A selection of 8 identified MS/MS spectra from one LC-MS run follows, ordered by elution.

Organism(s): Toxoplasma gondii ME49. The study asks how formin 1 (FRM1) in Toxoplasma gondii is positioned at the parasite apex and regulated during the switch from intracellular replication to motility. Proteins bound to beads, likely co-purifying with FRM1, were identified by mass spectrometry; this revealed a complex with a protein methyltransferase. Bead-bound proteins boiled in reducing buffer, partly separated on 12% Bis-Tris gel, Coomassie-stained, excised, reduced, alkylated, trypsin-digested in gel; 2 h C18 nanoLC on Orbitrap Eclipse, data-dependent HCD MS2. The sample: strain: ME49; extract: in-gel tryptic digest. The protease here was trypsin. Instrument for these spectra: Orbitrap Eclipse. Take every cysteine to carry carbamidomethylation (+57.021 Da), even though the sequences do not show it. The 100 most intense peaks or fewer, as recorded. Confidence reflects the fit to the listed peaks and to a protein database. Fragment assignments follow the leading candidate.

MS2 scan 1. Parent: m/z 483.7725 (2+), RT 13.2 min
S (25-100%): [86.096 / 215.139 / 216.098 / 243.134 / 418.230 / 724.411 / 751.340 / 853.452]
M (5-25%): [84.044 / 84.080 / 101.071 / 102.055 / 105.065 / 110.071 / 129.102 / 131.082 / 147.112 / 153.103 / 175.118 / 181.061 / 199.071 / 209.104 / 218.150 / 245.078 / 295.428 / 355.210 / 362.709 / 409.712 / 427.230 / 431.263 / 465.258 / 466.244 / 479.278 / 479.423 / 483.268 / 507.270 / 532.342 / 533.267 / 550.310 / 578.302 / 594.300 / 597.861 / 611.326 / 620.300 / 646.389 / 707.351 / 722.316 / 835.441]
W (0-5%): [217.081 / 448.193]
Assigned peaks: 86.096 imm. L/I, 724.411 y6, 215.139 a2, 853.452 y7, 243.134 b2, 129.102 y1-H2O, 355.210 y3, 611.326 y5, 362.709 y6++, 594.300 y5-NH3, 835.441 y7-H2O, 84.080 imm. K-NH3, 427.230 y7++, 466.244 y4-NH3, 218.150 y2, 465.258 y4-H2O, 147.112 y1, 507.270 internal LQQH, 110.071 imm. H, 102.055 imm. E, 101.071 imm. Q, 84.044 imm. E-H2O, 209.104 internal HA
Ranking: {"IELQQHAK": "confident, 99%"}
Elemental formula: C42H71N13O13
Calculated monoisotopic mass: 965.5294 Da
Observed mass: 965.530 Da
Order taken from the database: none

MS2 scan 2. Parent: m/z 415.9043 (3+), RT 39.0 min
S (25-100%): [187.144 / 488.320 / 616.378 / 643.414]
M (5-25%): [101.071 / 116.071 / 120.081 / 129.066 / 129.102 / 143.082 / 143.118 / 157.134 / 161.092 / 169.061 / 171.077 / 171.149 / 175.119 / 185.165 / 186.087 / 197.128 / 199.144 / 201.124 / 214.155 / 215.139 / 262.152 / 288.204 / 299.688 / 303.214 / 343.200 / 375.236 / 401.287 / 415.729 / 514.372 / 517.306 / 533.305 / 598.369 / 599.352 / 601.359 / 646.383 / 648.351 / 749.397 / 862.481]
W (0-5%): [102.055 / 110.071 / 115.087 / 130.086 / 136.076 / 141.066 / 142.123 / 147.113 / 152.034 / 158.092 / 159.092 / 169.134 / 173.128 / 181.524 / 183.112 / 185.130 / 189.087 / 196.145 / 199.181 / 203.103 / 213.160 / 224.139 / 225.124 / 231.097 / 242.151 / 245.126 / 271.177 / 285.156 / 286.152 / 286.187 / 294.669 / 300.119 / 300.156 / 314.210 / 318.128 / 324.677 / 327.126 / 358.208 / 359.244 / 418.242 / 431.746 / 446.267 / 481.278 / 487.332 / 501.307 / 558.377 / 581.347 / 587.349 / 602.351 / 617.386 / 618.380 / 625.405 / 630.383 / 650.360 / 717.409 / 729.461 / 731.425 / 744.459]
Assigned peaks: 175.119 y1, 749.397 y6, 303.214 y2, 862.481 y7, 186.087 b2, 648.351 y5, 101.071 imm. Q, 517.306 y4, 169.061 b2-NH3, 431.746 y7++, 158.092 a2, 418.242 y3, 481.278 y8++, 285.156 b3, 324.677 y5++, 286.187 y2-NH3
Ranking: {"GQVVLTMVDKR": "confident, 99%"}
Elemental formula: C53H96N16O16S
Calculated monoisotopic mass: 1244.6911 Da
Source protein: Bacterial alpha-2-macroglobulin MG10 domain-containing protein (TGME49_288000, S8EWM8)
Observed mass: 1244.691 Da
Order taken from the database: G1-Q2

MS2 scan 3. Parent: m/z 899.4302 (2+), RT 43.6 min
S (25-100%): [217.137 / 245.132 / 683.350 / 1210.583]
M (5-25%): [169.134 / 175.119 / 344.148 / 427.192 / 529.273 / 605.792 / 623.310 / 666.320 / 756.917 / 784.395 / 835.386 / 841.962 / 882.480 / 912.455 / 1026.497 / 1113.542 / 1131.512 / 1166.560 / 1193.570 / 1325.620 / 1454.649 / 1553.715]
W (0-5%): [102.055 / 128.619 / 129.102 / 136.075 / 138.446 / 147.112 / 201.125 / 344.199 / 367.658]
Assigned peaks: 1210.583 y12, 683.350 y7, 245.132 b2, 217.137 a2, 784.395 y8, 1325.620 y13, 1454.649 y14, 1026.497 y10, 912.455 y9, 1113.542 y11, 344.148 internal VED, 1553.715 y15, 175.119 y1, 605.792 y12++, 1193.570 y12-NH3, 427.192 internal PSNQ, 529.273 y5, 666.320 y7-NH3, 344.199 b3, 102.055 imm. E
Ranking: {"IMVEDPSNQTPGPAGER": "confident, 99%"}
Elemental formula: C74H120N22O28S
Calculated monoisotopic mass: 1796.8363 Da
Source protein: Transmembrane protein (TGME49_272370, S8F1T1)
Observed mass: 1796.846 Da
Order taken from the database: I1-M2, P11-G12, P13-E16

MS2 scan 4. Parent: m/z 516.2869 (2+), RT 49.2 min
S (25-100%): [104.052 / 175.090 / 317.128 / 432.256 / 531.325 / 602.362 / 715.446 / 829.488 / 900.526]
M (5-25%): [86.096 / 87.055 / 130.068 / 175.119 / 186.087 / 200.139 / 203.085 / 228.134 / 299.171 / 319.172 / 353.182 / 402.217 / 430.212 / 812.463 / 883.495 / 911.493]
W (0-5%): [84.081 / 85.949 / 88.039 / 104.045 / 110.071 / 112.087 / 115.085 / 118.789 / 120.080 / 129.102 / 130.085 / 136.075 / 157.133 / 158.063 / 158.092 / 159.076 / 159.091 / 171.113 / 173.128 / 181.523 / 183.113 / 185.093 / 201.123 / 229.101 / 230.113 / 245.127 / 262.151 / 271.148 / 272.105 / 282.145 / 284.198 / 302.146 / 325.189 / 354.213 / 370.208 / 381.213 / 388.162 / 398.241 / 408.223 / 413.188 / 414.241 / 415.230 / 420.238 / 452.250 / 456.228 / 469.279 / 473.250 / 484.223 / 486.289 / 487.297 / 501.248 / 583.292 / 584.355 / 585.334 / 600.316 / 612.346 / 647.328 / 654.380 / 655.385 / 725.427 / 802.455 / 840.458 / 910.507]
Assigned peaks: 602.362 y6, 531.325 y5, 829.488 y8, 317.128 b3, 432.256 y4, 715.446 y7, 175.090 a2, 900.526 y9, 104.052 imm. M, 203.085 b2, 319.172 y3, 200.139 internal NL-CO, 299.171 internal ANL, 87.055 imm. N, 402.217 a4, 228.134 internal NL, 175.119 y1, 86.096 imm. L/I, 812.463 y8-NH3, 883.495 y9-NH3, 430.212 b4, 186.087 internal AN, 501.248 b5, 302.146 y3-NH3, 370.208 internal ANLA, 415.230 y4-NH3, 484.223 b5-NH3, 413.188 b4-NH3, 158.092 y1-NH3, 600.316 b6, 584.355 y6-H2O, 284.198 internal LAV, 583.292 b6-NH3, 245.127 y2-NH3, 262.151 y2, 398.241 internal NLAV, 112.087 imm. R-NH3, 171.113 internal AV, 414.241 y4-H2O, 585.334 y6-NH3
Ranking: {"MANLAVIGSR": "confident, 99%"}
Elemental formula: C43H78N14O13S
Calculated monoisotopic mass: 1030.5593 Da
Source protein: Alpha-1,4 glucan phosphorylase (TGME49_310670, S8EYF4)
Observed mass: 1030.559 Da
Order taken from the database: none

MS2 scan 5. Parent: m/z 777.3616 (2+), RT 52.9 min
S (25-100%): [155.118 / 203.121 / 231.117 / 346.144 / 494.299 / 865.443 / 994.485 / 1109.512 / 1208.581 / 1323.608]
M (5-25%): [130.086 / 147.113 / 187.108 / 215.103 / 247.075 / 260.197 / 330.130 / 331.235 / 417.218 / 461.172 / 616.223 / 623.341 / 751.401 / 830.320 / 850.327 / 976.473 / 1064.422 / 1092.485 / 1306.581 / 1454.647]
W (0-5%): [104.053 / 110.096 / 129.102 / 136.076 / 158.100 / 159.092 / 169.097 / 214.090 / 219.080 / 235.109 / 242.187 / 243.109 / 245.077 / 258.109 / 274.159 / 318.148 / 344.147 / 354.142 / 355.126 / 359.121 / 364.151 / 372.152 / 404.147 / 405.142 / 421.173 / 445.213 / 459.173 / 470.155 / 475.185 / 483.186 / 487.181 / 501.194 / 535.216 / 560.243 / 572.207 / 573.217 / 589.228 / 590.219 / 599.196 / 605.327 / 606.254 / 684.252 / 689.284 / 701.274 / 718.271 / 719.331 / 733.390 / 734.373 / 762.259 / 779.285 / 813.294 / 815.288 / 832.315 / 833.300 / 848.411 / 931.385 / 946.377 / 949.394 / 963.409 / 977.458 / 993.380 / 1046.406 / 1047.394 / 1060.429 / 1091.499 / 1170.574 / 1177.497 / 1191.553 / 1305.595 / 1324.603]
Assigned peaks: 1109.512 y9, 1323.608 y11, 203.121 a2, 346.144 b3, 1208.581 y10, 994.485 y8, 865.443 y7, 231.117 b2, 494.299 y4, 247.075 internal MD, 187.108 internal DV-CO, 331.235 y3, 623.341 y5, 260.197 y2, 147.113 y1, 1454.647 y12, 751.401 y6, 417.218 a4, 1306.581 y11-NH3, 215.103 internal DV, 1092.485 y9-NH3, 976.473 y8-H2O, 461.172 internal MDVD, 130.086 y1-NH3, 330.130 internal DVD, 372.152 internal ENQ, 129.102 y1-H2O, 848.411 y7-NH3, 1091.499 y9-H2O, 104.053 imm. M, 245.077 internal DE, 734.373 y6-NH3, 1305.595 y11-H2O, 243.109 internal NQ, 487.181 internal DENQ, 977.458 y8-NH3, 445.213 b4, 605.327 y5-H2O, 560.243 b5, 459.173 internal DVDE, 359.121 internal DEN, 344.147 internal VDE, 535.216 internal NQEY, 136.076 imm. Y, 219.080 internal MD-CO, 733.390 y6-H2O, 931.385 b8, 421.173 internal QEY, 258.109 internal QE, 318.148 a3, 1191.553 y10-NH3, 1060.429 b9, 1324.603 y11 isotope, 364.151 internal EYA, 235.109 internal YA, 242.187 y2-H2O, 689.284 b6, 501.194 internal ENQE, 354.142 internal ENQ-H2O
Ranking: {"VMDVDENQEYALK": "confident, 99%"}
Elemental formula: C66H104N16O25S
Calculated monoisotopic mass: 1552.7079 Da
Source protein: non-specific serine/threonine protein kinase (ROP24, S8F7P3)
Observed mass: 1552.709 Da
Order taken from the database: none

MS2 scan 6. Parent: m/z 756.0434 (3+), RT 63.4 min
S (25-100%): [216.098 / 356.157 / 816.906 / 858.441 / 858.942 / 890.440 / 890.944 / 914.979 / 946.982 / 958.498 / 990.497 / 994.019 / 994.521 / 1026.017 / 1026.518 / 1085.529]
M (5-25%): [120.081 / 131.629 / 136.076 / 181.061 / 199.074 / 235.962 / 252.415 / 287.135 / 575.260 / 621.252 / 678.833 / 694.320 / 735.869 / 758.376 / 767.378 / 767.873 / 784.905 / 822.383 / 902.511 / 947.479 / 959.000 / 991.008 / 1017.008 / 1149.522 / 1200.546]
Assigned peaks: 890.440 y15++, 994.019 y18-CH4SO++, 1026.017 y18++, 858.441 y15-CH4SO++, 216.098 b2, 958.498 y17-CH4SO++, 990.497 y17++, 994.521 y18-CH4SO++ isotope, 1026.518 y18++ isotope, 946.982 y16++, 890.944 y15++ isotope, 858.942 y15-CH4SO++ isotope, 1085.529 y10-CH4SO, 914.979 y16-CH4SO++, 356.157 b4-H2O, 816.906 y14++, 767.378 y13++, 784.905 y14-CH4SO++, 287.135 b3, 959.000 y17-CH4SO++ isotope, 1149.522 y10, 694.320 y6, 947.479 y16++ isotope, 758.376 y7-CH4SO, 767.873 y13++ isotope, 1017.008 y18-H2O++, 822.383 y7, 1200.546 y11-CH4SO, 575.260 y10++, 199.074 b2-NH3, 120.081 imm. F
Ranking: {"SQASIFVLRDPTEQSTSM[+15.9949]PR": "fairly confident, 90%"}
Elemental formula: C95H156N28O34S
Calculated monoisotopic mass: 2265.1059 Da
Source protein: Uncharacterized protein (TGME49_255160, S8F0C2)
Observed mass: 2265.108 Da
Order taken from the database: S1-Q2, L8-D10, P11-E13, S15-R20

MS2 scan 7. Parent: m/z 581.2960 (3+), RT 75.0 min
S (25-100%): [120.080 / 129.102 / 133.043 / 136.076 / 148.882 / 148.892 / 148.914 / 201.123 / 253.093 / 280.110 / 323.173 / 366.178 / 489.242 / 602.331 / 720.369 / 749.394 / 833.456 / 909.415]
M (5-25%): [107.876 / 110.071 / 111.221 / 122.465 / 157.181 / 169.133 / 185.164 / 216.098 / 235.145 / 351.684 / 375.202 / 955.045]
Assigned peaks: 720.369 b7, 120.080 imm. F, 366.178 b3, 602.331 y5, 909.415 y7, 749.394 y6, 833.456 b8, 489.242 y4, 323.173 b6-H2O++, 133.043 imm. C(cam), 129.102 y1-H2O, 253.093 b2, 201.123 internal VT, 110.071 imm. H, 351.684 b7-H2O++, 375.202 y3
Ranking: {"HDLPVTGLCFLNNNK": "confident, 99%"}
Elemental formula: C76H120N22O23S
Calculated monoisotopic mass: 1740.8617 Da
Source protein: WD domain, G-beta repeat-containing protein (TGME49_294250, A0A125YFJ0)
Observed mass: 1740.866 Da
Order taken from the database: H1-D2, P4-G7, N13-K15

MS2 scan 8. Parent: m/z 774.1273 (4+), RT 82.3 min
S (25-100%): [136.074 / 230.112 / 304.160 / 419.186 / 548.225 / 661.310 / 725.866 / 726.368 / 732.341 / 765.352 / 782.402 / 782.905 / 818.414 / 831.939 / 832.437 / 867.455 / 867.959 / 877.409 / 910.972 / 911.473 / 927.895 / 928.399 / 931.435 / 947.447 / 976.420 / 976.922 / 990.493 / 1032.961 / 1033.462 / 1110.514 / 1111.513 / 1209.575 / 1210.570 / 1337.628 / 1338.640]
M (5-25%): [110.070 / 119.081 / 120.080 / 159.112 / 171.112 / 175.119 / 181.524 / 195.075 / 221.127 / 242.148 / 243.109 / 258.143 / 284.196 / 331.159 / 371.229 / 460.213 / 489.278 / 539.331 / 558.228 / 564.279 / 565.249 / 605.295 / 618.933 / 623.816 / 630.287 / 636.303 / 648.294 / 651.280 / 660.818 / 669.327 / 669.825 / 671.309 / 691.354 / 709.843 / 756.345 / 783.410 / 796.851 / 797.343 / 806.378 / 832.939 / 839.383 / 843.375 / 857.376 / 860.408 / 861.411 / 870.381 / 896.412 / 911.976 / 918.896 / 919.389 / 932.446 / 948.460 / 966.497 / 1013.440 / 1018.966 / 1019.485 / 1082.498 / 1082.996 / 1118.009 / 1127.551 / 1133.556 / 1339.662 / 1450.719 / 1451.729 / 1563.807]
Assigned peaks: 1110.514 y9, 725.866 y12++, 911.473 y16++ isotope, 230.112 b2, 910.972 y16++, 867.959 y15++ isotope, 867.455 y15++, 1337.628 y11, 1209.575 y10, 136.074 imm. Y, 1111.513 y9 isotope, 818.414 y7, 831.939 y14++, 782.402 y13++, 782.905 y13++ isotope, 1338.640 y11 isotope, 726.368 y12++ isotope, 548.225 b5-NH3, 832.437 y14++ isotope, 947.447 y8, 1210.570 y10 isotope, 1450.719 y12, 669.327 y11++, 331.159 b3, 120.080 imm. F, 669.825 y11++ isotope, 258.143 internal SAV, 1563.807 y13, 1451.729 y12 isotope, 460.213 b4-H2O, 911.976 y16++ 2nd isotope, 648.294 b6-H2O, 660.818 y11-NH3++, 966.497 y17-NH3++, 832.939 y14++ 2nd isotope, 783.410 y13++ 2nd isotope, 284.196 internal AVL, 565.249 b5, 605.295 y10++
Ranking: {"TQTFSTYSDNQSAVLIQVYEGERPMTK": "confident, 99%"}
Elemental formula: C134H209N35O47S
Calculated monoisotopic mass: 3092.4761 Da
Source protein: Chaperonin protein BiP (TGME49_311720, A0A125YJG5)
Observed mass: 3092.480 Da
Order taken from the database: T1-Q2, F4-S5, T6-Q11, G21-K27